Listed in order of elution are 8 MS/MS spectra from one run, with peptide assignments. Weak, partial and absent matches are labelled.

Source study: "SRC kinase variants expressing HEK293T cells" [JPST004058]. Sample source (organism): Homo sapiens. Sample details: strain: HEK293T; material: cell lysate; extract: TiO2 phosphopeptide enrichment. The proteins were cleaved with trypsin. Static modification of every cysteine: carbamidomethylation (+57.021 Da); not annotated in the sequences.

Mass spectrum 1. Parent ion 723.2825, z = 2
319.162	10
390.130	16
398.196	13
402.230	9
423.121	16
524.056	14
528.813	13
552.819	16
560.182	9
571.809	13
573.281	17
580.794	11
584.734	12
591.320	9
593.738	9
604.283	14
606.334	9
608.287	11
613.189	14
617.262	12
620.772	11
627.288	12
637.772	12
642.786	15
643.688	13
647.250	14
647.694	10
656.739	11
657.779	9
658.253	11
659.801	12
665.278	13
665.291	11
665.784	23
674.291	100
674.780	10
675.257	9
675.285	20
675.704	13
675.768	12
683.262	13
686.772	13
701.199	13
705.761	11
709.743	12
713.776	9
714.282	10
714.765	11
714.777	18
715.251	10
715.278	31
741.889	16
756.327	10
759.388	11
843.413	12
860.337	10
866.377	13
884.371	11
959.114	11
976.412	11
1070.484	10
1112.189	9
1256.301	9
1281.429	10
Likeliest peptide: MEEDGEEKS[Phospho]PSK - low or MEEDGEEKSPS[Phospho]K - very low
The doubt is over which residue is modified.
Labelled peaks (top candidate): {"390.130": "b3", "584.734": "y10-17^2", "608.287": "y5-18", "674.291": "prec-98^2", "714.282": "prec-18^2", "714.765": "prec-17^2", "843.413": "y8-98", "866.377": "y7-18", "884.371": "y7", "1281.429": "b11-18"}

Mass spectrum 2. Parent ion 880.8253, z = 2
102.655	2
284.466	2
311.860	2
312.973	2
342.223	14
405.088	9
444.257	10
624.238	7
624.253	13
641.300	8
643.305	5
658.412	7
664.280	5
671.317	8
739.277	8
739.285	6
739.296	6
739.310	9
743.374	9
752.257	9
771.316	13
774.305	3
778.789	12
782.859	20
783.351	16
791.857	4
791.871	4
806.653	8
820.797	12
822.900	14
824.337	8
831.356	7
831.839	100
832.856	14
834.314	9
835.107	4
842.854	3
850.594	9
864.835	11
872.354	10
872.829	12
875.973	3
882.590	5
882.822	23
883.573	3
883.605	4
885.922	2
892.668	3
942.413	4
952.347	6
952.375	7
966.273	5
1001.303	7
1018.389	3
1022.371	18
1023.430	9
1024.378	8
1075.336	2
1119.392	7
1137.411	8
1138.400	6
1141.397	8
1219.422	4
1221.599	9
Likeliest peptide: RKGS[Phospho]DDAPY[Phospho]S[Phospho]PTAR - low
Labelled peaks: {"342.223": "b3", "444.257": "y4", "624.253": "b5", "641.300": "b6-98", "739.277": "b6", "831.839": "prec-98^2", "1022.371": "y8", "1119.392": "y9-18", "1137.411": "y9", "1219.422": "b10-98"}

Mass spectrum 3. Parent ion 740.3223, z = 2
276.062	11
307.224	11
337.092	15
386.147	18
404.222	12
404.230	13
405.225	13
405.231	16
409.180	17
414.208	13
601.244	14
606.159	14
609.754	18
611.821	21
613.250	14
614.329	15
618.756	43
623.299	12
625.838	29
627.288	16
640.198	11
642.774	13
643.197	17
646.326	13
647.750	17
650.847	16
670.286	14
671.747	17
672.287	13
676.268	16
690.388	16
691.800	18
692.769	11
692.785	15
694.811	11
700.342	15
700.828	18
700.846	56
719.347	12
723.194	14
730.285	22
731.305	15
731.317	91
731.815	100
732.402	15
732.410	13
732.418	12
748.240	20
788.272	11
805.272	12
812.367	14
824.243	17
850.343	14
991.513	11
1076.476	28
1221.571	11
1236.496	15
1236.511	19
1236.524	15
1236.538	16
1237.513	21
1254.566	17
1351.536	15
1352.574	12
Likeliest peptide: KN[Deamidated]CTY[Phospho]TQVQTR - very low
Labelled peaks: {"386.147": "b3-18", "404.222": "y3", "606.159": "int. CTY[Phospho]T", "609.754": "y9-18^2", "614.329": "y5-17", "618.756": "y9^2", "676.268": "y10^2", "731.317": "prec-18^2", "731.815": "prec-17^2", "732.402": "y6", "748.240": "b5", "1076.476": "y8", "1236.511": "y9", "1237.513": "y9+i", "1351.536": "y10"}

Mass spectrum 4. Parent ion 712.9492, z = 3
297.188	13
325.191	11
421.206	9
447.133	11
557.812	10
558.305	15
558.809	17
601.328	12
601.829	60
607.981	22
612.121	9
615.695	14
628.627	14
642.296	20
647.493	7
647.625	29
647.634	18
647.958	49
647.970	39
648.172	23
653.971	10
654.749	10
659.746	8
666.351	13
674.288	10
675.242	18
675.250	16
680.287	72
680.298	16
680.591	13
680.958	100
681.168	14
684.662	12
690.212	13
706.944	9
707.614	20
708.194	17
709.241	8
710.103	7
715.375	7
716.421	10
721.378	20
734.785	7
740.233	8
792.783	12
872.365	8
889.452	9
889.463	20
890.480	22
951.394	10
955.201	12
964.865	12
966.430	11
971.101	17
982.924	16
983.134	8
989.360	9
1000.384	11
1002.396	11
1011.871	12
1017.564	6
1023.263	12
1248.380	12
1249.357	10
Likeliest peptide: HAS[Phospho]S[Phospho]S[Phospho]PESPKPAPAPGSHR - moderate or HASS[Phospho]S[Phospho]PES[Phospho]PKPAPAPGSHR - very low
The doubt is over which residue is modified.
Labelled peaks (top candidate): {"557.812": "y11^2", "601.328": "y12^2", "612.121": "b5-98", "659.746": "b12-98^2", "680.287": "prec-98^3", "706.944": "prec-18^3", "710.103": "b5", "721.378": "y7", "792.783": "b14^2", "872.365": "y16-18^2", "889.463": "y9", "1017.564": "y10", "1248.380": "b10"}

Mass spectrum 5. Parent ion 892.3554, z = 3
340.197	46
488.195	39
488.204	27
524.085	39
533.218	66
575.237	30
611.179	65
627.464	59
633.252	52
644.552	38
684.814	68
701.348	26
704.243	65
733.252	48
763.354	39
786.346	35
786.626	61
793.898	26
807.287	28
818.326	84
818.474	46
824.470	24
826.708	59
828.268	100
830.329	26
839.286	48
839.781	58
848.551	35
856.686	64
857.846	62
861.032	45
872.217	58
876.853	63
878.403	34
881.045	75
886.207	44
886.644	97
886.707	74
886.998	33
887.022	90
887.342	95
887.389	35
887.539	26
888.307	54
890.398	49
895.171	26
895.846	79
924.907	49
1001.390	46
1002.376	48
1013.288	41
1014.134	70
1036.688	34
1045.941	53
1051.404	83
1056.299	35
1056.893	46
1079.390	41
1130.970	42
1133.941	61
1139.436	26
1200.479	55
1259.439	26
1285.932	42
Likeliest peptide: INMEEESESESEQSMDSEEPDSR at M+1 - low or NEEDSEGSSDEDEDEDGVSAATFLK - very low
The evidence is split between these peptides.
Labelled peaks (top candidate): {"533.218": "y9^2"}

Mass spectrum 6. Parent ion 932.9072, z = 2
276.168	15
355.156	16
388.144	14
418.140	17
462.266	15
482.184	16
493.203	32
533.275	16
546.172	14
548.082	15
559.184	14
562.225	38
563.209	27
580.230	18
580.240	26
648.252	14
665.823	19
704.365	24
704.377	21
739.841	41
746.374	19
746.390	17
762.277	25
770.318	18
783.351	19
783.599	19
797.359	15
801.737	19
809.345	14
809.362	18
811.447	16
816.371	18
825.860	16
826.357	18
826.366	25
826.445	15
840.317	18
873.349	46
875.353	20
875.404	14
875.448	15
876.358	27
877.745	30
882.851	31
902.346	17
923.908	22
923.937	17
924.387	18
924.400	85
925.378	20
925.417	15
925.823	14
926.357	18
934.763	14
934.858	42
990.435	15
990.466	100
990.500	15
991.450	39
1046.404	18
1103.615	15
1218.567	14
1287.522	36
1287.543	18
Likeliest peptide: SQGDMQDLN[Deamidated]GNNQSVTR - moderate or SQGDMQDLNGN[Deamidated]NQSVTR - very low
The doubt is over which residue is modified.
Labelled peaks (top candidate): {"276.168": "y2", "388.144": "b4", "462.266": "y4", "704.365": "y6", "762.277": "b7", "816.371": "y15-18^2", "875.353": "b8", "875.448": "y8", "923.908": "prec-18^2", "924.400": "prec-17^2", "990.466": "y9", "1218.567": "y11"}

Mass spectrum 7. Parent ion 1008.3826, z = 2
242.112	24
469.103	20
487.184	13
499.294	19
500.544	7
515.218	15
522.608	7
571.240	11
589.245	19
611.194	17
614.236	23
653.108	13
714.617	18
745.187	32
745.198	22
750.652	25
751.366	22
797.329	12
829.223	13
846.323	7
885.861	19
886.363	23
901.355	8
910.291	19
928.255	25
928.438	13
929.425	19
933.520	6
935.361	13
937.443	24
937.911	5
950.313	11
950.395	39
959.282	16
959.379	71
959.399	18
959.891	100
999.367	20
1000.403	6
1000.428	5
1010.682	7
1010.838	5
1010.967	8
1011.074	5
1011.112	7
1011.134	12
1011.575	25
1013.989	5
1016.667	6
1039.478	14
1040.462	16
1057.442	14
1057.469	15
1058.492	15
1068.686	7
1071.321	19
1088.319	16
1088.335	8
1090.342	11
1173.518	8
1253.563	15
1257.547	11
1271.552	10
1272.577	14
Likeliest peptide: ESEDKPEIEDVGS[Phospho]DEEE - low
Labelled peaks: {"571.240": "b5-18", "589.245": "b5", "745.198": "y6", "797.329": "b7-18", "885.861": "b16-98^2", "886.363": "b16-98^2+i", "928.438": "b8", "935.361": "y16-17^2", "959.282": "y8", "959.399": "prec-98^2", "999.367": "prec-18^2", "1039.478": "b9-18", "1040.462": "b9-17", "1057.469": "b9", "1088.335": "y9", "1253.563": "b11-18", "1271.552": "b11"}

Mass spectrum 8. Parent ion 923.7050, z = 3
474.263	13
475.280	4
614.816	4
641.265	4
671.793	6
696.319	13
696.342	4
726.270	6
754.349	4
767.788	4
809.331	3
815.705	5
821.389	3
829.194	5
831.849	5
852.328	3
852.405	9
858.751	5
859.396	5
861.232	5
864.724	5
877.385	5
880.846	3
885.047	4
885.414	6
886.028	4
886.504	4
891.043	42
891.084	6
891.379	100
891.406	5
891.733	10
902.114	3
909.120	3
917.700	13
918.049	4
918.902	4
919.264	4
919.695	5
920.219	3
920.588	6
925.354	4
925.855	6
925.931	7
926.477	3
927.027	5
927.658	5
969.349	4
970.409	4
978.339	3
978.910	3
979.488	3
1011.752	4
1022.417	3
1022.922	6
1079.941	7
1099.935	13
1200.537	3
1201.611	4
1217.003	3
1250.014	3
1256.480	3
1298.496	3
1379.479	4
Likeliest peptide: TRS[Phospho]WDSSS[Phospho]PVDRPEPEAAS[Phospho]PTTR - low or TRS[Phospho]WDSS[Phospho]SPVDRPEPEAAS[Phospho]PTTR - very low or T[Phospho]RSWDSSS[Phospho]PVDRPEPEAAS[Phospho]PTTR - very low
The doubt is over which residue is modified.
Labelled peaks (top candidate): {"474.263": "y4", "641.265": "y5", "696.319": "y12^2", "726.270": "b5", "767.788": "b12^2", "831.849": "b14-98^2", "880.846": "b14^2", "891.043": "prec-98^3", "891.379": "prec-98^3+i", "917.700": "prec-18^3", "969.349": "b8-98", "970.409": "y17-17^2", "978.910": "y17^2", "1022.417": "y18^2", "1022.922": "y18^2+i", "1079.941": "y19^2", "1256.480": "y21^2"}